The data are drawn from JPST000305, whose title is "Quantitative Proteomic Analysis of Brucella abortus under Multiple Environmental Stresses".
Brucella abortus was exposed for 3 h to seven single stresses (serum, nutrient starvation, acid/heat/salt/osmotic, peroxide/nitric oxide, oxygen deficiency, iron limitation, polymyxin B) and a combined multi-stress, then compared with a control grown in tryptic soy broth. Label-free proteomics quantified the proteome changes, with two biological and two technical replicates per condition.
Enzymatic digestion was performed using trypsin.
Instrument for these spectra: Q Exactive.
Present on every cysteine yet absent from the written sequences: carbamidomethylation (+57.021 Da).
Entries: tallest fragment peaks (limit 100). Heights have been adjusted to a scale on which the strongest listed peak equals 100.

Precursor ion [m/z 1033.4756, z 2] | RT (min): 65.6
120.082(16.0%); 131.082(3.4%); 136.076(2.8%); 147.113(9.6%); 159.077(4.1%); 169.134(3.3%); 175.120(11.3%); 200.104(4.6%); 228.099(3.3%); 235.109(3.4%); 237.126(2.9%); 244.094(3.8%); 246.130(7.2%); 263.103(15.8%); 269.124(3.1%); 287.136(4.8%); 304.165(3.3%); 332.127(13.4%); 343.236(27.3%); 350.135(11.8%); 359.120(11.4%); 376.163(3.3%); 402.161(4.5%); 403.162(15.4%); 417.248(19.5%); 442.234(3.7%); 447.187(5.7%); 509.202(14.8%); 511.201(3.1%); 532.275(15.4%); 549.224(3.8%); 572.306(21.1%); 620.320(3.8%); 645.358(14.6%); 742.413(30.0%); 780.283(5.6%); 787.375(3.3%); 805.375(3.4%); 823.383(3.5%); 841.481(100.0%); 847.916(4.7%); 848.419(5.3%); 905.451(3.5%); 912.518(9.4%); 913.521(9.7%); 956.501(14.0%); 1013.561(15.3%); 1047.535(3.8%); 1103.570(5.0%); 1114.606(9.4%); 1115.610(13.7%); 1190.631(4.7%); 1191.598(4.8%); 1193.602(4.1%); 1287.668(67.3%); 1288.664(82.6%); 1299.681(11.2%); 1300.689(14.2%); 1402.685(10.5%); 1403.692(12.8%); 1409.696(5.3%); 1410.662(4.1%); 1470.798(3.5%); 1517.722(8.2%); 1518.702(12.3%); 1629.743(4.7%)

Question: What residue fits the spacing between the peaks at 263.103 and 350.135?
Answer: The gap equals 87.032 and corresponds to serine (S), which has a residue mass of 87.032.

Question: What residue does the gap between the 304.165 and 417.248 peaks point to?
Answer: Taking the difference yields 113.083, in agreement with leucine or isoleucine (L/I), residue mass 113.084.

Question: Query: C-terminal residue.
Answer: Residue: arginine (R).

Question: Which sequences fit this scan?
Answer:
  FDSAQDDPSFDPVLDLER	very strong, 99%

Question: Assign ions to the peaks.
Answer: [(175.120, "y1"), (304.165, "y2"), (417.248, "y3"), (532.275, "y4"), (645.358, "y5"), (841.481, "y7"), (956.501, "y8"), (1103.570, "y9"), (1287.668, "y11"), (1402.685, "y12"), (1517.722, "y13"), (823.383, "y14²⁺"), (263.103, "b2"), (350.135, "b3"), (549.224, "b5"), (287.136, "y2-NH3"), (332.127, "b3-H2O"), (403.162, "b4-H2O"), (235.109, "a2"), (131.082, "internal-SA-CO"), (159.077, "internal-SA"), (200.104, "internal-AQ"), (244.094, "internal-QD"), (359.120, "internal-QDD"), (402.161, "internal-DSAQ"), (447.187, "internal-DPSF"), (120.082, "Imm-F"), (1288.664, "y11 iso1"), (1403.692, "y12 iso1")]
Likely interfering peptide: SGTLTYEAVFQTSNEGLGQTTAVGIGGDPVK, charge 3, m/z 1033.19; its peaks: y1 147.113, y3 343.236, y6 572.306, y8 742.413, y10 912.518, y11 1013.561, y12 1114.606